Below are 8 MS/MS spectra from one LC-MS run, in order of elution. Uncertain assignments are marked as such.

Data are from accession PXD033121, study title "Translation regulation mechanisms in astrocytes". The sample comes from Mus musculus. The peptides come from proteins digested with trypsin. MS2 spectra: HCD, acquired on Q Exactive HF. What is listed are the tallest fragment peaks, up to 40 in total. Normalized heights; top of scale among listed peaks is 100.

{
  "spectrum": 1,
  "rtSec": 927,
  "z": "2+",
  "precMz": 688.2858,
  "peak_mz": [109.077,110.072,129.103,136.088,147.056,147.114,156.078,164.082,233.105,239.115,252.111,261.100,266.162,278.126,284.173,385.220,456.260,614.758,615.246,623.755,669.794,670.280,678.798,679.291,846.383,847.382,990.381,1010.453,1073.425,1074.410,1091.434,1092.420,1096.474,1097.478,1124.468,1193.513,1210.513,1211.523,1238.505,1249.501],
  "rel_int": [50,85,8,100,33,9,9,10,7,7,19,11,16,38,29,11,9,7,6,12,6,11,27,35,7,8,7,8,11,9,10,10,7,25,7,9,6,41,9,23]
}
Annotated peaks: 147.11 = y1 | 284.17 = y2 | 385.22 = y3 | 456.26 = y4 | 846.38 = y7 | 1124.47 = y9 | 1238.51 = y10 | 252.11 = b2 | 1092.42 = b9 | 615.25 = b10 2+ | 129.10 = y1-H2O | 266.16 = y2-H2O | 1074.41 = b9-H2O | 679.29 = precursor-H2O 2+ | 110.07 = Imm-H
ID: HNS(+27.99)YTC(+57.02)EATHK (leaning, 80%); else (+27.99)-HNSYTC(+57.02)EATHK (doubtful, 5%)
The doubt is over which residue is modified.

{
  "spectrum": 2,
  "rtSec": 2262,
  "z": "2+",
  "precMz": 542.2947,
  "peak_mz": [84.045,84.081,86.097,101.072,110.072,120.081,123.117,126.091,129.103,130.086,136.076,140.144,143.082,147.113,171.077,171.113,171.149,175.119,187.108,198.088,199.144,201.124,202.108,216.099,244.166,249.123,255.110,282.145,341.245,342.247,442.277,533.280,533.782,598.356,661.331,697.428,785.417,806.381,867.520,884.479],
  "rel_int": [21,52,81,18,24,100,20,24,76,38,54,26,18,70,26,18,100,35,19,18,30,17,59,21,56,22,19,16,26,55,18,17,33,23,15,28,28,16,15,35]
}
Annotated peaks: 147.11 = y1 | 785.42 = y6 | 171.11 = b1 | 661.33 = b5 | 129.10 = y1-H2O | 130.09 = y1-NH3 | 282.15 = b2-NH3 | 806.38 = b6-H2O | 533.78 = precursor-NH3 2+ | 84.05 = Imm-Q-NH3 | 84.08 = Imm-K-NH3 | 86.10 = Imm-L/I | 101.07 = Imm-Q | 120.08 = Imm-F | 136.08 = Imm-Y
ID: (+42.01)-KQFSQYIK (leaning, 80%)

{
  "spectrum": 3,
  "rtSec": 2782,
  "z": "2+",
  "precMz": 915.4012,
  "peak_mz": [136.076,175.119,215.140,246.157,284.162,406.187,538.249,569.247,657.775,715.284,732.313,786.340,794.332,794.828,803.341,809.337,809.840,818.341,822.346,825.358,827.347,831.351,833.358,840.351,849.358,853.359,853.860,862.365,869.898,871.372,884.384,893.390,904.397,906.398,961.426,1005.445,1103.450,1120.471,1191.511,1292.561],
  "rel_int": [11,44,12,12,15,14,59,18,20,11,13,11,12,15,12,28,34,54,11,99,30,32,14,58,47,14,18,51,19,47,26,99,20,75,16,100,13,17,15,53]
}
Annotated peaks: 175.12 = y1 | 246.16 = y2 | 406.19 = y3 | 569.25 = y4 | 732.31 = y5 | 833.36 = y6 | 904.40 = y7 | 1005.45 = y8 | 1120.47 = y9 | 1191.51 = y10 | 1292.56 = y11 | 715.28 = y12 2+ | 215.14 = b2 | 538.25 = b5 | 825.36 = b8 | 1103.45 = y9-NH3 | 284.16 = b3-H2O | 906.40 = precursor-H2O 2+ | 136.08 = Imm-Y
ID: ITSVDTADTATYYC(+57.02)AR, carrying a sodium ion in place of a proton (+21.982 Da) at an undetermined site (fairly confident, 90%)

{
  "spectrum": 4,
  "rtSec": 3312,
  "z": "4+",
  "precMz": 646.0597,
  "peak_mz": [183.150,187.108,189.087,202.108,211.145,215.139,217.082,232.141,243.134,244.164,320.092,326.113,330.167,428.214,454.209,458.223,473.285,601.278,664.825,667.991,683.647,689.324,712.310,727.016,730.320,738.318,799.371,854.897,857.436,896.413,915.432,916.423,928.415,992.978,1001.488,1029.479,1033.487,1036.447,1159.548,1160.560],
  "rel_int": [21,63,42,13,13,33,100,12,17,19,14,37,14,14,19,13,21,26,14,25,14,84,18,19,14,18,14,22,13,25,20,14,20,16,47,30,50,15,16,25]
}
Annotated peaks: 326.11 = y2 | 454.21 = y3 | 601.28 = y4 | 730.32 = y5 | 915.43 = y7 | 458.22 = y7 2+ | 1029.48 = y8 | 664.83 = y10 2+ | 854.90 = y13 2+ | 928.42 = y14 2+ | 1033.49 = y16 2+ | 689.32 = y16 3+ | 727.02 = y17 3+ | 187.11 = b2 | 712.31 = y5-H2O | 896.41 = y14-CH4SO 2+ | 1001.49 = y16-CH4SO 2+ | 183.15 = int(LP-CO) | 189.09 = int(SE-CO) | 211.15 = int(LP) | 215.14 = int(EL-CO) | 217.08 = int(SE) | 243.13 = int(EL) | 330.17 = int(SEL)
ID: SVSELPIM(+15.99)HQDWLNGKEFKC(+47.98)R (fairly confident, 85%)
Chemical formula: C111H173N31O36S2

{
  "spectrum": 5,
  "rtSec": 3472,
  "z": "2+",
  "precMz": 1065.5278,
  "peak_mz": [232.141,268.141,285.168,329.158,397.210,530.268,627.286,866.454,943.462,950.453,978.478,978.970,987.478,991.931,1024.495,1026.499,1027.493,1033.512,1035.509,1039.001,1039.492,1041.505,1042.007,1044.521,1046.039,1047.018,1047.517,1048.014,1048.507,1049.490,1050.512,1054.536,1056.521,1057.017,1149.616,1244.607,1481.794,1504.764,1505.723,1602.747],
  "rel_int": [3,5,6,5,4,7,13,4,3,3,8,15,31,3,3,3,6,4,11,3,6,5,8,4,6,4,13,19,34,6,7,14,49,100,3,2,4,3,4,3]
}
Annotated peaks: nothing assigned
ID: unassigned

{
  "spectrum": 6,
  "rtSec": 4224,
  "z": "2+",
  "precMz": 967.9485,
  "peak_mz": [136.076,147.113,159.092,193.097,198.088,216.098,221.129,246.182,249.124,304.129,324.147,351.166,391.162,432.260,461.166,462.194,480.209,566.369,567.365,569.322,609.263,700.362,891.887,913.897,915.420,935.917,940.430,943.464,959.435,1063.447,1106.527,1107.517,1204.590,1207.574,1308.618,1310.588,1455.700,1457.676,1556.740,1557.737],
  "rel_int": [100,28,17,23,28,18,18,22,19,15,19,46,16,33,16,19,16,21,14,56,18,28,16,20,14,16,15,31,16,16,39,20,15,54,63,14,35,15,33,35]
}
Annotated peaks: 147.11 = y1 | 246.18 = y2 | 432.26 = y3 | 569.32 = y4 | 943.46 = y6 | 1106.53 = y7 | 1207.57 = y8 | 1308.62 = y9 | 1455.70 = y10 | 1556.74 = y11 | 216.10 = b3 | 480.21 = b5 | 198.09 = b3-H2O | 462.19 = b5-H2O | 609.26 = b6-H2O | 959.44 = precursor-NH3 2+ | 221.13 = int(TF-CO) | 249.12 = int(TF) | 324.15 = int(HW) | 136.08 = Imm-Y | 159.09 = Imm-W | 1557.74 = y11 iso1
ID: ASGYTFTTYWM(+57.02)HWVK (tentative, 40%)

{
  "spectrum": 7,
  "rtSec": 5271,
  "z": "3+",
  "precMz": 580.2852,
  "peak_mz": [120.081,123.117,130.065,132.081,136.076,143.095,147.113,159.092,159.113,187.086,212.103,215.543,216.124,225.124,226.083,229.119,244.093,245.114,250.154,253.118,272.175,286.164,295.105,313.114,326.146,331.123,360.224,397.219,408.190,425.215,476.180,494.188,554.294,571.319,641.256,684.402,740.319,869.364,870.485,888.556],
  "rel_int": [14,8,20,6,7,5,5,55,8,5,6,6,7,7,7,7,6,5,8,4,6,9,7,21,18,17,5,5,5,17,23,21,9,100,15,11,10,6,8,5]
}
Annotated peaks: 147.11 = y1 | 360.22 = y3 | 571.32 = y5 | 286.16 = y5 2+ | 684.40 = y6 | 870.49 = y7 | 244.09 = b2 | 331.12 = b3 | 494.19 = b4 | 641.26 = b5 | 740.32 = b6 | 869.36 = b7 | 554.29 = y5-NH3 | 226.08 = b2-H2O | 313.11 = b3-H2O | 476.18 = b4-H2O | 212.10 = int(PN) | 229.12 = int(VE) | 326.15 = int(PNN) | 425.22 = int(PNNV) | 120.08 = Imm-F | 136.08 = Imm-Y | 159.09 = Imm-W
ID: (+42.01)-NSSYFVEWIPNNVK (fairly confident, 90%)
Chemical formula: C81H115N19O24
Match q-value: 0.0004

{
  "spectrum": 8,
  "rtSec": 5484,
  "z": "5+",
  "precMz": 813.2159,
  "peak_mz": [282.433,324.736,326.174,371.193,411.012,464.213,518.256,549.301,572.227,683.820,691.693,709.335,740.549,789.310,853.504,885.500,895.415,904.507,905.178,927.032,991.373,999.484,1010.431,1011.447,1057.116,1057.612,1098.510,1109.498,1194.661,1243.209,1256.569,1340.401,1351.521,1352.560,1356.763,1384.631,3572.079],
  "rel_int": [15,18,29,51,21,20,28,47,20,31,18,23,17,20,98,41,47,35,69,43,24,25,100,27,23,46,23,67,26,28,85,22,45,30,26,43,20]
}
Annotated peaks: 853.50 = y15 2+ | 927.03 = y16 2+ | 1057.12 = y18 2+ | 1243.21 = y22 2+ | 904.51 = y24 3+ | 991.37 = b8 | 1351.52 = b11 | 789.31 = b13 2+ | 1057.61 = y18 2+ iso1
ID: DC(+57.02)GC(+57.02)KPC(+57.02)IC(+57.02)TVPEVSSVFIFPPKPK(+58.01)DVLTITLTPK (doubtful, 15%); else DC(+57.02)GC(+57.02)KPC(+57.02)IC(+57.02)TVPEVSSVFIFPPK(+58.01)PKDVLTITLTPK (doubtful, 15%)
The doubt is over which residue is modified.